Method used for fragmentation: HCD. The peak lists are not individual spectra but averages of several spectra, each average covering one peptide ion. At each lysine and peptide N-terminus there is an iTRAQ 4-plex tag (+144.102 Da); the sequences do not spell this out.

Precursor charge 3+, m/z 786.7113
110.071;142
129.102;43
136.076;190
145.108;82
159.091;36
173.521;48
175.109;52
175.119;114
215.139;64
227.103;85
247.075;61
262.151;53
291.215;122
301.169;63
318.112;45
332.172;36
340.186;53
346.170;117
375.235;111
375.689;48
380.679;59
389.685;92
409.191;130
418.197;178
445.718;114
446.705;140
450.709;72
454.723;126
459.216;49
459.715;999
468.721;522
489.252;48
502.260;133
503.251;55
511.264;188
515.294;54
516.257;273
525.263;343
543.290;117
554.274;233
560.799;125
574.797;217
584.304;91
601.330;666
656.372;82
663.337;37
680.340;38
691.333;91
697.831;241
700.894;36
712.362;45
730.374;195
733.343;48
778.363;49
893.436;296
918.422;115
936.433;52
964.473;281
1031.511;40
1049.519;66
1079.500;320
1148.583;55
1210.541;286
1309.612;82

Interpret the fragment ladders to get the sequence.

At charge 3+, a precursor m/z of 786.7113 gives a neutral mass of 2357.112 Da.

y ions, from the C-terminus, starting at water plus a proton (19.018):
y1 175.119: +156.101 = R
y2 262.151: +87.032 = S
y3 375.235: +113.084 = L/I
y5 601.330: +226.095 = a gap (could be E + P, in either order)
y6 730.374: +129.044 = E
y7 893.436: +163.062 = Y
y8 964.473: +71.037 = A
y9 1079.500: +115.027 = D
y10 1210.541: +131.041 = M
y11 1309.612: +99.071 = V
MH+ minus the last y ion: 1048.51 = an unread stretch

Stepping through the b ions from the N-terminus, beginning from a proton (1.007):
b(n) 554.274: +553.267 = an unread stretch
b(n) 691.333: +137.059 = H
b(n) 778.363: +87.030 = S
b(n) 936.433: +158.070 = a gap (could be A + S, or G + T, in either order)
b(n) 1049.519: +113.086 = L/I
b(n) 1148.583: +99.064 = V

Result: [553.267 Da]HS[158.070 Da]LVMDAYE[226.095 Da]LSR, incomplete where a mass is shown. L stands for leucine or isoleucine, which have the same mass.

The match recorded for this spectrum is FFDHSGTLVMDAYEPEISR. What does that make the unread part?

553.267 Da is (itraq4)-FFD, whose residues add up to 553.266.
158.070 Da is GT, whose residues add up to 158.069.
226.095 Da is PE, whose residues add up to 226.095.
The peptide's calculated mass is 2357.112 Da.

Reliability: 0.99
Fragment matches: 175.119 -> y1 +R, 262.151 -> y2 +S, 375.235 -> y3 +I, 601.330 -> y5 +PE, 301.169 -> y5++, 730.374 -> y6 +E, 893.436 -> y7 +Y, 964.473 -> y8 +A, 1079.500 -> y9 +D, 1210.541 -> y10 +M, 1309.612 -> y11 +V, 554.274 -> b3 +FFD, 691.333 -> b4 +H, 346.170 -> b4++, 778.363 -> b5 +S, 389.685 -> b5++, 418.197 -> b6++ +G, 936.433 -> b7 +T, 468.721 -> b7++, 1049.519 -> b8 +L, 525.263 -> b8++, 1148.583 -> b9 +V, 574.797 -> b9++, 697.831 -> b11++ +MD, 733.343 -> b12++ +A, 584.304 -> y5-NH3, 712.362 -> y6-H2O, 380.679 -> b5-H2O++, 409.191 -> b6-H2O++, 918.422 -> b7-H2O, 459.715 -> b7-H2O++, 1031.511 -> b8-H2O, 516.257 -> b8-H2O++, 663.337 -> a4, 215.139 -> TL internal, 227.103 -> EP internal, 247.075 -> MD internal, 318.112 -> MDA internal, 340.186 -> PEI internal, 110.071 -> imm. H, 136.076 -> imm. Y, 145.108 -> whole tag